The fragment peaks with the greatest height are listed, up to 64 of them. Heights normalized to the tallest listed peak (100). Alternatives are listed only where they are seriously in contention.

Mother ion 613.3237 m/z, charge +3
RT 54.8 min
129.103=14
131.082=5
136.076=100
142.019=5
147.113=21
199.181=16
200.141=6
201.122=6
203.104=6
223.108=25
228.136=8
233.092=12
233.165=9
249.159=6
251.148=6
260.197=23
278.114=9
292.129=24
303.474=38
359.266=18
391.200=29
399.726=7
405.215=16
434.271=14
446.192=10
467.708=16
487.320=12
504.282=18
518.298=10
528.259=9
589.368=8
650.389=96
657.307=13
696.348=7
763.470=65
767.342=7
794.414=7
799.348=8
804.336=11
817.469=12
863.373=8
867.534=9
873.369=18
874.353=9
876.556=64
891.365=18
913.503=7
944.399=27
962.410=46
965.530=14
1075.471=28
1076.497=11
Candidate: YNLHEM[Oxidation]SALIYQVLK (0.99)
PTMs: oxidation on M6
Chemical formula: C84H132N20O24S
Matched intensity: 74%
From protein: 5'-nucleotidase domain-containing protein 1 (Nt5a, Q961B3)
Position in protein: 126-140
Measured neutral mass: 1836.949 Da
Order not fixed by the main ion series: Y1-N2
Ions assigned:
129.103=14 y1-18
131.082=5 ?
136.076=100 immonium Y
142.019=5 ?
147.113=21 y1
199.181=16 ?
200.141=6 int. NL-28
201.122=6 ?
203.104=6 ?
223.108=25 ?
228.136=8 int. NL
233.092=12 ?
233.165=9 ?
249.159=6 ?
251.148=6 ?
260.197=23 y2
278.114=9 b2
292.129=24 int. YQ
303.474=38 ?
359.266=18 y3
391.200=29 b3
399.726=7 ?
405.215=16 int. IYQ
434.271=14 ?
446.192=10 b7^2+
467.708=16 ?
487.320=12 y4
504.282=18 int. IYQV
518.298=10 int. LIYQ
528.259=9 b4
589.368=8 ?
650.389=96 y5
657.307=13 b5
696.348=7 ?
763.470=65 y6
767.342=7 ?
794.414=7 ?
799.348=8 ?
804.336=11 b6
817.469=12 ?
863.373=8 a7
867.534=9 ?
873.369=18 b7-18
874.353=9 b7-17
876.556=64 y7
891.365=18 b7
913.503=7 ?
944.399=27 b8-18
962.410=46 b8
965.530=14 ?
1075.471=28 b9
1076.497=11 ?

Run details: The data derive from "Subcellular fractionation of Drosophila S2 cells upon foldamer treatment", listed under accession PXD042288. Source organism: Drosophila melanogaster. The sample: material: cultured cells; medium: Schneider's Drosophila medium; time: 48 h. The sample was digested using trypsin. Instrument: Q Exactive HF (fragmentation by HCD).